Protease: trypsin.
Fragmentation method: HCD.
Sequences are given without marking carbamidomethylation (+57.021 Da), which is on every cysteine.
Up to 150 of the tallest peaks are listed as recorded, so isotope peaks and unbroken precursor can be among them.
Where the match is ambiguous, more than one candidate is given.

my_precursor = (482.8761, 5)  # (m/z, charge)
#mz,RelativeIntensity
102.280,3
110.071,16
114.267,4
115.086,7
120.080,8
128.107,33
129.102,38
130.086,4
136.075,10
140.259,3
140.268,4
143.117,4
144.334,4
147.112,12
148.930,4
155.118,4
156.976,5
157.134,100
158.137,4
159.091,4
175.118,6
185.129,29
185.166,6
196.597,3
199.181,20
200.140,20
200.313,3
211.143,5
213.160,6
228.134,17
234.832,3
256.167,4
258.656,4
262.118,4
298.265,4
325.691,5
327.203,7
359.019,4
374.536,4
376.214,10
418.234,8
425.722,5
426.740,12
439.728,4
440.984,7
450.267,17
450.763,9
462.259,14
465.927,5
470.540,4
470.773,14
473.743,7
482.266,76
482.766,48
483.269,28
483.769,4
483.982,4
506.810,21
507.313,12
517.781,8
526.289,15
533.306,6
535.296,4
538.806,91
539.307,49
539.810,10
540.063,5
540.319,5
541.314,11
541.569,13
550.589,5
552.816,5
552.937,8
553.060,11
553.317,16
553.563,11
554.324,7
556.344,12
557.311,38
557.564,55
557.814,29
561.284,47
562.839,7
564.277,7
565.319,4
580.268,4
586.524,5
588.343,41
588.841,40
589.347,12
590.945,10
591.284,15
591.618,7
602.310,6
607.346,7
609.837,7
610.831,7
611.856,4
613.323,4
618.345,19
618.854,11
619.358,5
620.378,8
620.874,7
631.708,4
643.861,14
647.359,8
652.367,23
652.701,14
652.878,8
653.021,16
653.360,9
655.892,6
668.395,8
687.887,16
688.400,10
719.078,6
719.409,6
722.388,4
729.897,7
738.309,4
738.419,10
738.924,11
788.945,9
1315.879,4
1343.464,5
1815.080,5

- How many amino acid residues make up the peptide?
  Residue count: 21.

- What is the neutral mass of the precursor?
  2409.344 Da, where the mass equals 5 times (m/z − 1.00728).

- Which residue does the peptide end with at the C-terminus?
  Residue: arginine (R).

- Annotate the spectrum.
  y1 +R 175.118, y6 2+ 425.722, y8 2+ +LI 538.806, y9 2+ +V 588.343, y10 2+ +Q 652.367, y11 2+ +A 687.887, y12 2+ +T 738.419, y13 2+ +T 788.945, y13 3+ 526.289, y18 3+ 719.078, b2 +AI 185.129, b3 +A 256.167, b4 +A 327.203, b12 2+ 618.345, y4-CH4SO 483.269, y7-NH3 2+ 473.743, y8-CH4SO 2+ 506.810, y9-CH4SO 2+ 556.344, y10-NH3 2+ 643.861, y11-CH4SO 2+ 655.892, y12-NH3 2+ 729.897, b7-H2O 688.400, b12-NH3 2+ 609.837, a2 157.134, imm. H 110.071, imm. F 120.080, a2 M+1 158.137, y8-CH4SO 2+ M+1 507.313, y8 2+ M+1 539.307, y8 2+ M+2 539.810, y9 2+ M+1 588.841, y9 2+ M+2 589.347, y18 3+ M+1 719.409, y12 2+ M+1 738.924

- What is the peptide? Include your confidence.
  {"AIAAKHNKTTAQVLIRFPM(ox)QR": 0.99}

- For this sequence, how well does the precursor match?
  theoretical_mz=482.8758; error=+0.6 ppm.

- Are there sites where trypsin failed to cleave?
  It contains 3, located after K5, K8 and R16.

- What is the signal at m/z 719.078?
  You are looking at y18 3+ at m/z 719.078, which corresponds to the last 18 residues (AKHNKTTAQVLIRFPMQR), charge 3+.